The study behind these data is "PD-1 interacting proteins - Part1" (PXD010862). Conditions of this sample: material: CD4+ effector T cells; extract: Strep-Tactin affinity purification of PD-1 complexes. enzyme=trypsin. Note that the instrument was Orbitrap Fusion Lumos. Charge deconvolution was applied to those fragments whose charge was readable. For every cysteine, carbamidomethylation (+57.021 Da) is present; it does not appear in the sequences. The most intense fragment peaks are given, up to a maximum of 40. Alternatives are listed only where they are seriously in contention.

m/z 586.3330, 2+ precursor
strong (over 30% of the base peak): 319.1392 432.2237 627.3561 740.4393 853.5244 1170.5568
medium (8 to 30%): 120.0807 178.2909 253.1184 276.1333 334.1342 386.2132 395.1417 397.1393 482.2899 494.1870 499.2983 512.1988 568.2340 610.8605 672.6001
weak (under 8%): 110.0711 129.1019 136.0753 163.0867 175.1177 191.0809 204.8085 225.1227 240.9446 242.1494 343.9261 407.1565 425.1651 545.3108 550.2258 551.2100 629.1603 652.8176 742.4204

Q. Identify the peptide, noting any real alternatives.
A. [+43.0058]-FQIIQLPNR
How sure: 0.90

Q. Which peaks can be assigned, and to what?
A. Imm-F 120.0807, a1 163.0867, y1 175.1177, b1 191.0809, int. QI 242.1494, b2 319.1392, y3 386.2132, b3 432.2237, y4 499.2983, b4 545.3108, y5 627.3561, y6 740.4393, y7 853.5244